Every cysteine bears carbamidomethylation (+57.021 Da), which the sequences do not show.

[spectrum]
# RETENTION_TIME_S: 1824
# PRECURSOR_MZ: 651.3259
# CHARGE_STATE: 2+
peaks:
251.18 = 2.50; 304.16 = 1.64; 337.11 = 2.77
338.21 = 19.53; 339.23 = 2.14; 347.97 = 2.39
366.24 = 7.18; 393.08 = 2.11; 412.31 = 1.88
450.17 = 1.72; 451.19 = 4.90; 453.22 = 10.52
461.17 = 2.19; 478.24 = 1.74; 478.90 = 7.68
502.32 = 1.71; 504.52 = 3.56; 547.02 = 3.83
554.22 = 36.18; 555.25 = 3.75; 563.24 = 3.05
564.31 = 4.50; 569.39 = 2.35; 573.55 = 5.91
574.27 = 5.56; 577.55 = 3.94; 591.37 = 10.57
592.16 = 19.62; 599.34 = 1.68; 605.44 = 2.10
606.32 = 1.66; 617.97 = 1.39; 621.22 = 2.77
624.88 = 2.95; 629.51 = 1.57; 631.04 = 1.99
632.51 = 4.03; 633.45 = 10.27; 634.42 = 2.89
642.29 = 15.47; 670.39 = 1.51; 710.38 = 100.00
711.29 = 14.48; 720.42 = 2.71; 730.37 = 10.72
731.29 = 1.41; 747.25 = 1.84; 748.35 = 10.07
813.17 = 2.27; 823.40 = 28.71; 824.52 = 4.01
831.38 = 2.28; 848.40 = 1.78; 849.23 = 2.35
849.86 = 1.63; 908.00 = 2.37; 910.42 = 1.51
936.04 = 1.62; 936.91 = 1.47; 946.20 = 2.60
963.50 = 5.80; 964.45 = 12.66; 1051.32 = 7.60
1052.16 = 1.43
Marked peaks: [(251.18, "b2"), (338.21, "y2"), (347.97, "b3-H2O"), (366.24, "b3"), (451.19, "a4"), (453.22, "y3"), (461.17, "b4-H2O"), (554.22, "y4"), (555.25, "y4 isotope"), (574.27, "b5-H2O"), (592.16, "b5"), (642.29, "prec-H2O++"), (710.38, "y6"), (711.29, "y6 isotope"), (720.42, "a7"), (730.37, "b7-H2O"), (748.35, "b7"), (823.40, "y7"), (824.52, "y7 isotope"), (831.38, "b8-H2O"), (849.23, "b8"), (964.45, "b9")]
Candidates, best first:
* YSN(deam)LIGVTDYR - 99%
Elemental formula: C58H88N14O20
Calculated monoisotopic mass: 1300.6299 Da
Precursor error: +5.6 ppm
Intensity explained: 71%
Cleavages seen: 7 of 10
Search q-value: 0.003
Organism: Lactiplantibacillus plantarum
Precursor neutral mass: 1300.637 Da
Residues whose order the peaks leave open: Y1-S2, G6-V7, Y10-R11

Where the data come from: Sampled organism(s): Lactiplantibacillus plantarum WCFS1. Lactobacillus plantarum WCFS1 wild type and its lgt (prolipoprotein diacylglyceryl transferase) deletion mutant were compared by proteomics of culture supernatant proteins. The aim was to see how loss of lipoprotein acylation changes the secreted proteins, including release of lipoproteins. Sample details: strain: WCFS1; material: culture supernatant proteins; medium: chemically defined medium; extract: TCA precipitation, SDS-PAGE gel slices; genotype: lgt deletion mutant; fraction: gel slice 2. Proteins were cut into peptides with trypsin. Fragmentation by CID; spectra measured on LTQ Orbitrap. The fragment scans are low resolution (about ±0.5 m/z).